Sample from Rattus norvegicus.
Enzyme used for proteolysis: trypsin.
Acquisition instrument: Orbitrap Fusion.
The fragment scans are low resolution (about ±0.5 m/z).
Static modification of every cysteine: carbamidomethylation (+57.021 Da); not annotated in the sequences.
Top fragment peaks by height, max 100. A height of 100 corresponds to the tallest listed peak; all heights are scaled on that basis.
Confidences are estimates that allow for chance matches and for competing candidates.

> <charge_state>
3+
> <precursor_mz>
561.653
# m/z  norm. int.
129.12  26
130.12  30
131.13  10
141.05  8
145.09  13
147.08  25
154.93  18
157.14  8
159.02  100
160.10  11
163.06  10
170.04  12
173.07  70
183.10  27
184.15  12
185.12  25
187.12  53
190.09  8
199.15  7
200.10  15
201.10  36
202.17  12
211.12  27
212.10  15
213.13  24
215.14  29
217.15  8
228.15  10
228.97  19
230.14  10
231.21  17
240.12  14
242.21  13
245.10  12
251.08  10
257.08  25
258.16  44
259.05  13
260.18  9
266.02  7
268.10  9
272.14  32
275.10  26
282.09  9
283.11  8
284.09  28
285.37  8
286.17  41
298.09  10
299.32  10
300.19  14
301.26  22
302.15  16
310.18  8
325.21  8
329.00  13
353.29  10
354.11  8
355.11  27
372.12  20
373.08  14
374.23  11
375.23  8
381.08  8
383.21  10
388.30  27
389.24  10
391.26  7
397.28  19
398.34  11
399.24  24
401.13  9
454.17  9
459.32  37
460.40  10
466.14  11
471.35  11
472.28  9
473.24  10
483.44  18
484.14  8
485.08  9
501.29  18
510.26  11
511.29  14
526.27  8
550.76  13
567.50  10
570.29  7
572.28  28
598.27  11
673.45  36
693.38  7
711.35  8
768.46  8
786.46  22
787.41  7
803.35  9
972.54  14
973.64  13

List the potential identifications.
AETAQPLWITLALQK, probability 0.99

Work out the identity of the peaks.
y1-18 129.12 | y1-17 130.12 | y1 147.08 | immonium W 159.02 | a2 173.07 | b2-18 183.10 | b4^2+ 187.12 | b2 201.10 | y2-17 258.16 | y2 275.10 | b3-18 284.09 | b4-18 355.11 | y3 388.30 | y4 459.32 | y4 iso1 460.40 | a5 473.24 | b5 501.29 | a6 570.29 | y5 572.28 | b6 598.27 | y6 673.45 | b7-18 693.38 | b7 711.35 | y7-18 768.46 | y7 786.46 | y7 iso1 787.41 | y8 972.54

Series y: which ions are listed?
y1, y2, y3, y4, y5, y6, y7 and y8.

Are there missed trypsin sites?
None present.